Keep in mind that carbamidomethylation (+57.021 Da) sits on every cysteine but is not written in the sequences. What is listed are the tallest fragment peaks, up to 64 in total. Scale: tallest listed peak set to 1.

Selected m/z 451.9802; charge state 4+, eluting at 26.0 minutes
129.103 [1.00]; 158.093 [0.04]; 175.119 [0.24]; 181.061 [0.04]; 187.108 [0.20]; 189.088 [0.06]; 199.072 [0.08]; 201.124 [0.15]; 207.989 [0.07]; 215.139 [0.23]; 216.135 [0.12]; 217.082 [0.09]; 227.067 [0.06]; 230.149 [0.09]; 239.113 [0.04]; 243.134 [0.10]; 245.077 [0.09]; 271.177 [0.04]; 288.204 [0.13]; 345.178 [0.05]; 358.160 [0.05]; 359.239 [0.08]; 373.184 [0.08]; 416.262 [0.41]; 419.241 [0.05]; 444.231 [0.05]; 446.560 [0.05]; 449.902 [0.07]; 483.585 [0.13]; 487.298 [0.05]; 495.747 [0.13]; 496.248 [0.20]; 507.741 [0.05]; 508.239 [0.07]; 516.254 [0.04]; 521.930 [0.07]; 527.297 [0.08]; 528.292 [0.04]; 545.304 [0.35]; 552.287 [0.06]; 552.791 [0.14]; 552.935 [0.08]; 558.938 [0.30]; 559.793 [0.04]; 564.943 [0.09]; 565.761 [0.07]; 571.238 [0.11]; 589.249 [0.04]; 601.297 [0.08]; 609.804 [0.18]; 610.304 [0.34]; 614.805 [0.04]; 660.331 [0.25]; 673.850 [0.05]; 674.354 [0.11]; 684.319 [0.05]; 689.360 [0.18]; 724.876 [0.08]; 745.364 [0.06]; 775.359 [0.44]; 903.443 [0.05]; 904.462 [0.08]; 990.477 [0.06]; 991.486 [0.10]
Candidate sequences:
#1 IEDTKDLSKDDEGALR (prob. 99%)
Chemical formula: C74H125N21O31
Error: +3.7 ppm
Bonds covered: 14 of 15
Neutral mass: 1803.892 Da
Assignments: 775.36 (y7); 416.26 (y4); 545.30 (y5); 660.33 (y6); 175.12 (y1); 215.14 (a2); 609.80 (y11(2+)); 288.20 (y2); 495.75 (y9(2+)); 243.13 (b2); 359.24 (y3); 601.30 (y11-NH3(2+)); 527.30 (y5-H2O); 552.29 (y10(2+)); 990.48 (y9); 903.44 (y8); 345.18 (int(DTK)); 358.16 (b3); 673.85 (y12(2+)); 684.32 (b6-H2O); 158.09 (y1-NH3); 271.18 (y2-NH3)

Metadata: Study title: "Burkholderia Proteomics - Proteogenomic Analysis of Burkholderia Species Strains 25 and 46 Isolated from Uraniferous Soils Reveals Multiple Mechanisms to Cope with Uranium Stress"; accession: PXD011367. The sample comes from Burkholderia sp. H5.7(2011). Conditions of this sample: strain: SRS-46; genome: SAMN08567954; material: cells; treatment: untreated (no uranium); dose: 0 µM uranium; time: 1 day; medium: 4 M medium with 0.04% yeast extract. The peptides result from digestion with trypsin. Measured on Q Exactive.